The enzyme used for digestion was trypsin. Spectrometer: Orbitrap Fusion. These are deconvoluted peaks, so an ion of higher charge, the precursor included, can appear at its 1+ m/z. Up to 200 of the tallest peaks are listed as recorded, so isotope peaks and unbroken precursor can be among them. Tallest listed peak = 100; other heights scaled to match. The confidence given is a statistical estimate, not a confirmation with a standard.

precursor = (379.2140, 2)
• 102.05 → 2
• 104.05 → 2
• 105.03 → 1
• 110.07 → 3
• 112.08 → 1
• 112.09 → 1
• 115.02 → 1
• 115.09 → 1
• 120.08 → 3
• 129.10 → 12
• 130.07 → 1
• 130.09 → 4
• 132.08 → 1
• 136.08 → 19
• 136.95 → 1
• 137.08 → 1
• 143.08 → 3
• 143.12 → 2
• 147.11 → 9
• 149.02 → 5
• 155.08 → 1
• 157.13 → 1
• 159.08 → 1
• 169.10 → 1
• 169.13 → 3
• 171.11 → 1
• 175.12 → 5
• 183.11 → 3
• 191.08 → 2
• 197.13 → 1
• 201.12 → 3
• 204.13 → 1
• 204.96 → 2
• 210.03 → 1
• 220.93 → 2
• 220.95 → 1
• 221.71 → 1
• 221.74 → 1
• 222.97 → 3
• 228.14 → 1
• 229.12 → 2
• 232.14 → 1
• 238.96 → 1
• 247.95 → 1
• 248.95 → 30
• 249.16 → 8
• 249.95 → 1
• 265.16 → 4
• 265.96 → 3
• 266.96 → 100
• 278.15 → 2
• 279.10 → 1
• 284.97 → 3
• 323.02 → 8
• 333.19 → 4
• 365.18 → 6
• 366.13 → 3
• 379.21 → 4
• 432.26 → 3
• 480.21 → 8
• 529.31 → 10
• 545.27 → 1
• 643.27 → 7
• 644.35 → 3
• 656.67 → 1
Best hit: IDPVTGR
Reliability: very likely
PTMs: none
Calculated mass: 756.4130 Da
Precursor error: +0.6 ppm
Share of listed intensity explained: 10%
Bonds covered: 5 of 6
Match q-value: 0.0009
Observed mass: 756.413 Da
Order not fixed by the main ion series: I1-D2
Assignments: 112.09 imm(R-NH3), 175.12 y1, 201.12 a2, 229.12 b2, 232.14 y2, 265.16 y5++, 333.19 y3, 432.26 y4, 529.31 y5